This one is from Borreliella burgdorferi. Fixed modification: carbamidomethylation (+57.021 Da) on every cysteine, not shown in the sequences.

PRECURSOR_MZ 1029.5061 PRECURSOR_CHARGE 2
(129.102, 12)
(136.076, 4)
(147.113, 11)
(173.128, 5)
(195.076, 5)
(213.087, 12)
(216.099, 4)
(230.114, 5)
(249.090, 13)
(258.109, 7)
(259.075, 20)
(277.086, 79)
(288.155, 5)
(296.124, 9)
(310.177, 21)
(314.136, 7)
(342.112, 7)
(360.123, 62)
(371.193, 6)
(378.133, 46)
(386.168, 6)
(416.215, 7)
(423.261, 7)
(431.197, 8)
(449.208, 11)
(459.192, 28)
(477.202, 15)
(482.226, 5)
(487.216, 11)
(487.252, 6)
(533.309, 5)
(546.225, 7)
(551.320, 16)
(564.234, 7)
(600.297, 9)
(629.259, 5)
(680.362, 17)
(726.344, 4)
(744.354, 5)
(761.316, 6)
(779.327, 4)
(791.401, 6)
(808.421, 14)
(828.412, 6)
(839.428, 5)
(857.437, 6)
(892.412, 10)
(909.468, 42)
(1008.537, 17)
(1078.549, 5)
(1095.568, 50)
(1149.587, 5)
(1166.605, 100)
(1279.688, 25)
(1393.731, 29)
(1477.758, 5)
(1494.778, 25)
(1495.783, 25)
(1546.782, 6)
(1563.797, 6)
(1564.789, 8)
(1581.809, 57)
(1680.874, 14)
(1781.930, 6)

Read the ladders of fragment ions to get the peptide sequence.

The precursor, m/z 1029.5061 with charge state 2+, has neutral mass 2056.998 Da.

The y ladder begins at 19.018 (water plus a proton) and is read from the C-terminus:
y1 147.113: +128.095 = K
y2 310.177: +163.064 = Y
y3 423.261: +113.084 = L/I
y4 551.320: +128.059 = Q
y5 680.362: +129.042 = E
y6 808.421: +128.059 = Q
y7 909.468: +101.047 = T
y8 1008.537: +99.069 = V
y9 1095.568: +87.031 = S
y10 1166.605: +71.037 = A
y11 1279.688: +113.083 = L/I
y12 1393.731: +114.043 = N
y13 1494.778: +101.047 = T
y14 1581.809: +87.031 = S
y15 1680.874: +99.065 = V
y16 1781.930: +101.056 = T
Whole peptide (MH+) minus the last y ion: 276.07 = a gap (could be E + M(+15.99), in either order)

From the N-terminus, the b series, with one proton (1.007) as its origin:
b2 277.086: +276.079 = a gap (could be E + M(+15.99), in either order)
b3 378.133: +101.047 = T
b4 477.202: +99.069 = V
b5 564.234: +87.032 = S
b7 779.327: +215.093 = a gap (could be N + T, or Q + S, in either order)
b8 892.412: +113.085 = L/I

That gives <276.079>TVSTNLASVTQEQLYK; these steps do not settle the rest. Any L could be I.

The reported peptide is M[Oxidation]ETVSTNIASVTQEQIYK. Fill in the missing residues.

276.079 Da is M[Oxidation]E, whose residues add up to 276.078.
Total: 2056.999 Da calculated, 2056.998 Da from the precursor.

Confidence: 99%
Labelled peaks:
129.102,y1-H2O
136.076,immonium Y
147.113,y1
213.087,b2-CH4SO
216.099,int TN
230.114,int TQ
249.090,a2
258.109,int QE
259.075,b2-H2O
277.086,b2
288.155,int TVS
310.177,y2
314.136,b3-CH4SO
360.123,b3-H2O
371.193,int EQI
378.133,b3
386.168,int QEQ
416.215,int STNI
423.261,y3
449.208,a4
459.192,b4-H2O
477.202,b4
487.216,int TQEQ
533.309,y4-H2O
546.225,b5-H2O
551.320,y4
564.234,b5
680.362,y5
761.316,b7-H2O
779.327,b7
808.421,y6
828.412,b8-CH4SO
892.412,b8
909.468,y7
1008.537,y8
1078.549,y9-NH3
1095.568,y9
1166.605,y10
1279.688,y11
1393.731,y12
1477.758,y13-NH3
1494.778,y13
1495.783,y13 isotope
1563.797,y14-H2O
1564.789,y14-NH3
1581.809,y14
1680.874,y15
1781.930,y16